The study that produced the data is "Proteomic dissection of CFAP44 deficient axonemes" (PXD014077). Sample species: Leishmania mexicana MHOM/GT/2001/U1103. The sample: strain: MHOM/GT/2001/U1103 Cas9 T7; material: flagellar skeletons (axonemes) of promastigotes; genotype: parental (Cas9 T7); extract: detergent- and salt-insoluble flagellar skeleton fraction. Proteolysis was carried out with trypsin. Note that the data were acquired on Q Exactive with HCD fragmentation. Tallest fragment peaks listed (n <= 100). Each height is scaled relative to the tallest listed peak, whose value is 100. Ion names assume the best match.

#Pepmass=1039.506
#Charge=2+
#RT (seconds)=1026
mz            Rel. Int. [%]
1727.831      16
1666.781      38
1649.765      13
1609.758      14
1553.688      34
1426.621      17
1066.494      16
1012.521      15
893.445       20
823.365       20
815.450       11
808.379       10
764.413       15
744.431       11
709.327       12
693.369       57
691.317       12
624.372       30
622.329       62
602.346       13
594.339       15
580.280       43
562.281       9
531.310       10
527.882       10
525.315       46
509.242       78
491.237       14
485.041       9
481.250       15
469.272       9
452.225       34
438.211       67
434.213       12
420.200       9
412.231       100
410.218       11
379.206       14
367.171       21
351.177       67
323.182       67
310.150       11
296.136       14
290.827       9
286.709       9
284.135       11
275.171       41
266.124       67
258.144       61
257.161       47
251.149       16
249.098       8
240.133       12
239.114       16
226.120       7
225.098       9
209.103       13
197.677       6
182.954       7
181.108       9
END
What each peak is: 181.108 -> int. AH-CO; 209.103 -> int. AH; 239.114 -> int. HT; 251.149 -> int. LH; 257.161 -> y2-H2O; 258.144 -> y2-NH3; 266.124 -> int. HQ; 275.171 -> y2; 310.150 -> int. AHT; 323.182 -> a4; 351.177 -> b4; 367.171 -> int. HTQ; 379.206 -> int. LHQ; 412.231 -> y3; 434.213 -> b5-H2O; 438.211 -> int. AHTQ; 452.225 -> b5; 525.315 -> y4; 562.281 -> b6-H2O; 580.280 -> b6; 624.372 -> y5; 691.317 -> b7-H2O; 709.327 -> b7; 823.365 -> b8; 1012.521 -> y8; 1066.494 -> b10; 1553.688 -> b14; 1609.758 -> y13-NH3; 1649.765 -> b15-NH3; 1666.781 -> b15; 1727.831 -> y14
Possible peptides:
1. AAAHTQENKDEC[Carbamidomethyl]VVLHQK | 0.99
Modified residues: carbamidomethylation on C12
Intensity explained: 67%
Protein match: Uncharacterized protein (LMXM_32_2440, E9B483)
Protein positions: 243-260
Species: Leishmania mexicana
Precursor neutral mass: 2076.997 Da